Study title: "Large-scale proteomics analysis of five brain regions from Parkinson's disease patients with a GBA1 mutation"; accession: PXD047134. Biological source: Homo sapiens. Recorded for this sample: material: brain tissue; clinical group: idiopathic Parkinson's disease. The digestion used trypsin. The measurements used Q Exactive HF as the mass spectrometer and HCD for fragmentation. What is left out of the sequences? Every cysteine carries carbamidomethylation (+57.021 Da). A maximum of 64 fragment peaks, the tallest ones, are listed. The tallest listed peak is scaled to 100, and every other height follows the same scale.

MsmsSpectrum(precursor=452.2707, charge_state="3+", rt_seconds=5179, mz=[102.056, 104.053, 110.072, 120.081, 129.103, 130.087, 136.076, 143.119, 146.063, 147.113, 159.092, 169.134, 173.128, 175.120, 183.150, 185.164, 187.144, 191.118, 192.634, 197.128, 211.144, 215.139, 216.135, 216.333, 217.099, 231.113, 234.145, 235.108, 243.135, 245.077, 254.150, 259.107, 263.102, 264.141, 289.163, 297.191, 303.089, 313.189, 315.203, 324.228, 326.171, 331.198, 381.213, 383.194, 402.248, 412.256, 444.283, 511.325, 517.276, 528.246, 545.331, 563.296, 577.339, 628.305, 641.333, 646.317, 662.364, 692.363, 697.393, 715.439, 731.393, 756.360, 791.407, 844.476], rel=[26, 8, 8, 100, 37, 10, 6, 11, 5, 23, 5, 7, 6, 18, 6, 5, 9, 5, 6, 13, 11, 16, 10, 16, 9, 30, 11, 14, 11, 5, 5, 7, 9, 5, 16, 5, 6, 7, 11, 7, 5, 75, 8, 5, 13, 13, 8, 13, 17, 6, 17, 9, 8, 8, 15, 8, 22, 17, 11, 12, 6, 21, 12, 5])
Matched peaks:
147.113  y1 +K
234.145  y2 +S
331.198  y3 +P
444.283  y4 +I
545.331  y5 +T
715.439  y7 +GL
844.476  y8 +E
216.135  b2 +SK
315.203  b3 +V
412.256  b4 +P
511.325  b5 +V
697.393  b7 +EG
129.103  y1-H2O
130.087  y1-NH3
313.189  y3-H2O
297.191  b3-H2O
326.171  internal PVE
383.194  internal PVEG
102.056  immonium E
Top hit: SKVPVEGLTIPSK
Confidence: confident
Formula: C61H107N15O19
Monoisotopic mass: 1353.7868 Da
Precursor mass error: +2.6 ppm
Taxon: Homo sapiens
Observed mass: 1353.790 Da
Order not shown by the fragments: S1-K2